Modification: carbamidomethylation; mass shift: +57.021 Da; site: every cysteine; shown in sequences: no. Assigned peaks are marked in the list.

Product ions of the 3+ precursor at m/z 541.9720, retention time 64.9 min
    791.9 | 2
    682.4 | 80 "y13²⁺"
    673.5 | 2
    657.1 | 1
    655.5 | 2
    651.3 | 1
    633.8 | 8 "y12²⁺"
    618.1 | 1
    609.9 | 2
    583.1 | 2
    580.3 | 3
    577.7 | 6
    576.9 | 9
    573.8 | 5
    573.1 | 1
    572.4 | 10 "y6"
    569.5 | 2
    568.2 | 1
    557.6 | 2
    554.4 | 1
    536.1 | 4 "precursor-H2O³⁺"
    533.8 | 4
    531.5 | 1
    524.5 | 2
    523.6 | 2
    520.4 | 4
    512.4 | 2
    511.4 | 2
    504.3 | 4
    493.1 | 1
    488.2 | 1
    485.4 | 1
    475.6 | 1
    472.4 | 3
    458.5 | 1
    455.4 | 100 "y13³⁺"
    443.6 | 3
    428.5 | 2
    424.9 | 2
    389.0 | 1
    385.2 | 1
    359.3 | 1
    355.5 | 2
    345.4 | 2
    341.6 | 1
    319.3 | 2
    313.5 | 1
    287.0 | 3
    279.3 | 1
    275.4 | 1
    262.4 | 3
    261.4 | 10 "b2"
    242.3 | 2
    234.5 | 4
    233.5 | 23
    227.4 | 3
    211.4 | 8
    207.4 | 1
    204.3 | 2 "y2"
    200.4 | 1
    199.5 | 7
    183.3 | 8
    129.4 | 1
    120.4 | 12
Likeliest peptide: LFPLIQ(+0.98)AMHPSLAGK
P(correct): 40%
Other possibilities: LFPLIQAMHPSLAGK isolated at M+1, 10%
Deamidation and a 13C precursor both add about 1 Da.
Neutral mass: 1622.894 Da

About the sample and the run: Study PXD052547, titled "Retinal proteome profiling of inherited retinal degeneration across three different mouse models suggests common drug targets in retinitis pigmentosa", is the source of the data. Sample species: Mus musculus. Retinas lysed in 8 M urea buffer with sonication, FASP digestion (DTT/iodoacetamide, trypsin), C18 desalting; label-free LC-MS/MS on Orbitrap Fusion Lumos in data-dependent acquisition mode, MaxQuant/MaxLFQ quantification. Sample details: material: retina; genotype: RhoP23H/WT heterozygous; health: retinitis pigmentosa model (autosomal dominant). For digestion, trypsin was used. Fragment spectra were generated by HCD and measured on Orbitrap Fusion Lumos. MS2 resolution: low (0.5 m/z tolerance).